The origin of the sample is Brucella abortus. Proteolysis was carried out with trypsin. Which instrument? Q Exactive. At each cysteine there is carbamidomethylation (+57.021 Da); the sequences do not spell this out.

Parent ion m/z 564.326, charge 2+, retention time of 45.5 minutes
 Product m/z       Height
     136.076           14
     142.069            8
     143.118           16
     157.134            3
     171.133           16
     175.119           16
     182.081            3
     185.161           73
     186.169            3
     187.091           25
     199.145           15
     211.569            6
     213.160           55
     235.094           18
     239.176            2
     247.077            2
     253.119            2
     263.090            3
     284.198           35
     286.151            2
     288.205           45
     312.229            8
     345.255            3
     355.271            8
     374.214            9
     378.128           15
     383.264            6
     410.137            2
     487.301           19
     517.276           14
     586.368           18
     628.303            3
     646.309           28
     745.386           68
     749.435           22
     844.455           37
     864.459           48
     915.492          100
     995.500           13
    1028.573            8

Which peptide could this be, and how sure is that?
VLAVVENDLR (0.99)

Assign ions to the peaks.
y8 915.492
y6 745.386
b2 213.160
y2 288.205
y7 844.455
b3 284.198
y1 175.119
internal VV 199.145
y4 517.276
a4 355.271
y9 1028.573
b4 383.264
y5-H2O 628.303
Probably co-isolated: MMDYVLAQR (2+), giving b2 263.090, y3 374.214, y4 487.301, y5 586.368, y6 749.435, y7 864.459, y8 995.500